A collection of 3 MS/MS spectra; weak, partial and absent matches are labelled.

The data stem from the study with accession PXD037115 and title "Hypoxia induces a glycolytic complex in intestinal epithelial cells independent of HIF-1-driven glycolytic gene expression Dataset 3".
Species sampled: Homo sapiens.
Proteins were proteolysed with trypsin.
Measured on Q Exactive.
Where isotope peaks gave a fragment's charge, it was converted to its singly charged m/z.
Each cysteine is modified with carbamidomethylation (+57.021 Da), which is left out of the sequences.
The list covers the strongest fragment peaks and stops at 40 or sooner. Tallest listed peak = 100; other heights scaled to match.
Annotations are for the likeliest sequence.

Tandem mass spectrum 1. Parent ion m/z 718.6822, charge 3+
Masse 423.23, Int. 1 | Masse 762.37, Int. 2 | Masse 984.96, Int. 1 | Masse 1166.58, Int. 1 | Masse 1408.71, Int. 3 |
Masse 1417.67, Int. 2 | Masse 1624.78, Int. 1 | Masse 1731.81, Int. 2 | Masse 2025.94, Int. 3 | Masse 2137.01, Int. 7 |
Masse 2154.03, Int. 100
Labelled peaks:
m/z 423.23: y3
m/z 762.37: y12++
m/z 984.96: y16++
m/z 1166.58: y9
m/z 1408.71: y11
m/z 1624.78: y13
m/z 1731.81: b15
m/z 2025.94: y17
m/z 2154.03: precursor
Leading candidate: KGESQTDIEITREEDFTR (strong)
Modifications: none; Precursor error: +0.5 ppm; Matched intensity: 92%; Source protein: T-complex protein 1 subunit gamma (CCT3, P49368); Observed mass: 2153.025 Da

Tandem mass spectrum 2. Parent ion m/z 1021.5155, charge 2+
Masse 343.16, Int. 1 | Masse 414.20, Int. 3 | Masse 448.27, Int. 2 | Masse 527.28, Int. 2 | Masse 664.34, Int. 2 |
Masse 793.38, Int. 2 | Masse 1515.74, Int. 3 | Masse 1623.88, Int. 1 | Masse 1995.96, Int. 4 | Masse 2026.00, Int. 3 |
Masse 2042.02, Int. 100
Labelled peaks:
m/z 343.16: b3
m/z 414.20: b4
m/z 448.27: y4
m/z 527.28: b5
m/z 664.34: b6
m/z 793.38: b7
m/z 1515.74: y13
m/z 2042.02: precursor
Leading candidate: DQVAIHEAMEQQTISITK (strong)
Modifications: none; Precursor error: +0.7 ppm; Matched intensity: 94%; Source protein: DNA replication licensing factor MCM6 (MCM6, Q14566); Observed mass: 2041.016 Da

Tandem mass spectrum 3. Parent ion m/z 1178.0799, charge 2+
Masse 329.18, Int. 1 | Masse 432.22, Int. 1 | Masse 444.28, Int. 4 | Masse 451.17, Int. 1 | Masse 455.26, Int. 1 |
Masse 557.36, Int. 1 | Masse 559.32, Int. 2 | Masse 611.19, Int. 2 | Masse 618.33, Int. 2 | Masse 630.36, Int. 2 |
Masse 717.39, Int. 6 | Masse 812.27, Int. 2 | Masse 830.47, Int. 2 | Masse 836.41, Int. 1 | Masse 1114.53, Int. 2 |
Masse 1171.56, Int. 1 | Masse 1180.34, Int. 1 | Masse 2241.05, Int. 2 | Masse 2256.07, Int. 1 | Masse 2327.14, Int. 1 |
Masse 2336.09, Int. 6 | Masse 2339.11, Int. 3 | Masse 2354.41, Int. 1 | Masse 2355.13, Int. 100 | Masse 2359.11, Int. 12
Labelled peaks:
m/z 451.17: b4
m/z 559.32: y5
m/z 611.19: b5
m/z 630.36: y6
m/z 717.39: y7
m/z 812.27: b8
m/z 830.47: y8
Leading candidate: TM(ox)MACGGSIQTSVNALSADVLGR (weak) or TMM(ox)ACGGSIQTSVNALSADVLGR (weak)
Source protein: T-complex protein 1 subunit eta (CCT7, Q99832); Observed mass: 2354.145 Da